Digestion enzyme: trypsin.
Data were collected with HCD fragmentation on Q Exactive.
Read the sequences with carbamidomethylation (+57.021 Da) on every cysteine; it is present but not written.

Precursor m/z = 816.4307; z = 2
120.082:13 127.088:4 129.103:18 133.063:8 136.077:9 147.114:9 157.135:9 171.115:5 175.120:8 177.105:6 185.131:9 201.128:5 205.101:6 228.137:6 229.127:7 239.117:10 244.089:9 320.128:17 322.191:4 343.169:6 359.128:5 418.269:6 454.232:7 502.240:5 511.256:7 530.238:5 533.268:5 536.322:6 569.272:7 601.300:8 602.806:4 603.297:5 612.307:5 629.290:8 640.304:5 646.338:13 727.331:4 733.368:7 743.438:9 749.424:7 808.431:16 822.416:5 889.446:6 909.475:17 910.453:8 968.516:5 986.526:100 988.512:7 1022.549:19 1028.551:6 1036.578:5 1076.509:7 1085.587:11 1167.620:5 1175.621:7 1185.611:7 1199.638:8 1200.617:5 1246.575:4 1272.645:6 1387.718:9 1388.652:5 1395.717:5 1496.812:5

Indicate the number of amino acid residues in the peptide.
A total of 16 residues.

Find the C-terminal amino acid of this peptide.
Lysine, i.e. K.

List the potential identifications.
GFDLNVPGGEIDASLK [99%]

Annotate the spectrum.
120.082 → imm(F)
129.103 → y1-H2O
147.114 → y1
177.105 → a2
205.101 → b2
320.128 → b3
418.269 → y4
454.232 → internal PGGEI
530.238 → b5-NH3
629.290 → b6-NH3
968.516 → y10-H2O
986.526 → y10
1085.587 → y11
1199.638 → y12

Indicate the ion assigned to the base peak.
The ion y10 gives the peak at m/z 986.526; it corresponds to the last 10 residues (PGGEIDASLK), charge 1+.

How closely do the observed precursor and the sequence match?
Computed m/z 816.4174, giving +16.3 ppm error.

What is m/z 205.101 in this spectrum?
Identity of m/z 205.101: b2 - the first 2 residues (GF), charge 1+.

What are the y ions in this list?
y1, y4, y10, y11 and y12.